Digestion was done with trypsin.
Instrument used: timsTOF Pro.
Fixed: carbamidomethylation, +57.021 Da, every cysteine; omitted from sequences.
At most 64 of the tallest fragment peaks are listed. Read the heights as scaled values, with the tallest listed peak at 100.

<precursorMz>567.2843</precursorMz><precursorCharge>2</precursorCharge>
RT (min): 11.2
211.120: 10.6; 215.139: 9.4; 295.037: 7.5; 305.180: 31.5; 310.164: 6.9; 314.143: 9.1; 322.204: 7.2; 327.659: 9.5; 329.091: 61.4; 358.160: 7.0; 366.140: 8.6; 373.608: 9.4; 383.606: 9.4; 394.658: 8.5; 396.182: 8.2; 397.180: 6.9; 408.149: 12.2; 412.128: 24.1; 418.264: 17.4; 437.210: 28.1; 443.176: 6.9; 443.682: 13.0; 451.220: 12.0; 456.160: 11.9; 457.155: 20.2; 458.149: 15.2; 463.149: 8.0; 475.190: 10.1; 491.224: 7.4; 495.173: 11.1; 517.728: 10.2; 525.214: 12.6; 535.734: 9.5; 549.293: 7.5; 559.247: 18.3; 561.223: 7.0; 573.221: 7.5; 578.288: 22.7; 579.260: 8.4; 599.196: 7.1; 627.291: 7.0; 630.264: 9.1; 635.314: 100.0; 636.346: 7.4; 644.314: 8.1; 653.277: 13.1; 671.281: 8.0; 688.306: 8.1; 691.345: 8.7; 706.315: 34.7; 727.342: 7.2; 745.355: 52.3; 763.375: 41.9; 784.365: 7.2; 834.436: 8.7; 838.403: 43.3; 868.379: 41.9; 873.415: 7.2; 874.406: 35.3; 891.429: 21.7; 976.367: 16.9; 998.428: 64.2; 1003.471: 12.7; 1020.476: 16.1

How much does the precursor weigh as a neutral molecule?
From (m/z − 1.00728) × 2 we get 1132.554 Da.

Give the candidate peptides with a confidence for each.
LEQQGCLTGK
How sure: 99%

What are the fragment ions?
mz,ion
305.180,y3
418.264,y4
578.288,y5
635.314,y6
763.375,y7
891.429,y8
1020.476,y9
745.355,y7-H2O
873.415,y8-H2O
874.406,y8-NH3
437.210,y8-H2O++
215.139,a2
314.143,QQG internal

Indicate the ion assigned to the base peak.
Peak at m/z 635.314, assigned y6: the last 6 residues (GCLTGK), charge 1+.

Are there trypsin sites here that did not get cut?
No.